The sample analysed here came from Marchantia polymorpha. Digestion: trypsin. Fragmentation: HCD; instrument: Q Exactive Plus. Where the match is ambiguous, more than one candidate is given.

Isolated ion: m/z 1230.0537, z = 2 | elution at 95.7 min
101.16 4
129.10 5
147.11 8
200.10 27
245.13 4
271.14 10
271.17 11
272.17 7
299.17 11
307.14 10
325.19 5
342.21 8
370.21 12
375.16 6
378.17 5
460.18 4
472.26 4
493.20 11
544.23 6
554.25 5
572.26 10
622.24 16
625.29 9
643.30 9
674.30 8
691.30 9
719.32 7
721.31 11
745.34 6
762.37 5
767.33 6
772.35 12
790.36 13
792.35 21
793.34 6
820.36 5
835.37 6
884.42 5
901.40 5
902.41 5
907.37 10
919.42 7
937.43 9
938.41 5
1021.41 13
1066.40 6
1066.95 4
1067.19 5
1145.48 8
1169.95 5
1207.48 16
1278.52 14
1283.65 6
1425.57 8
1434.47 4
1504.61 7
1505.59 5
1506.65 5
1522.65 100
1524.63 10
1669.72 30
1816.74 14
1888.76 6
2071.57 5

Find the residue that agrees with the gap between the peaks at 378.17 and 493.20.
A gap of 115.03 fits aspartate (D), residue mass 115.03.

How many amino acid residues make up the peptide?
Residue count: 23.

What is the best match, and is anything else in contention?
{"GAAVASDAFFPFAWNDAVEDAC(cam)K": "very high, 99%"}

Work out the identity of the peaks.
{"129.10": "y1-18", "147.11": "y1", "200.10": "b3", "245.13": "FP internal", "271.17": "a4", "299.17": "b4", "307.14": "y2", "342.21": "a5", "370.21": "b5", "378.17": "y3", "493.20": "y4", "554.25": "b7-18", "572.26": "b7", "622.24": "y5", "625.29": "b8-18", "643.30": "b8", "721.31": "y6", "762.37": "a9", "772.35": "b9-18", "790.36": "b9", "792.35": "y7", "835.37": "y14^2", "907.37": "y8", "919.42": "b10-18", "937.43": "b10", "1021.41": "y9", "1207.48": "y10", "1278.52": "y11", "1522.65": "y13", "1669.72": "y14"}

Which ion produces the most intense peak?
The peak at m/z 1522.65 is y13: the last 13 residues (PFAWNDAVEDACK), charge 1+.

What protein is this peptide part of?
MGS-like domain-containing protein (AXG93_961s1090, A0A176VTH2), residues 562 to 584 (other genes whose proteins hold it: 1).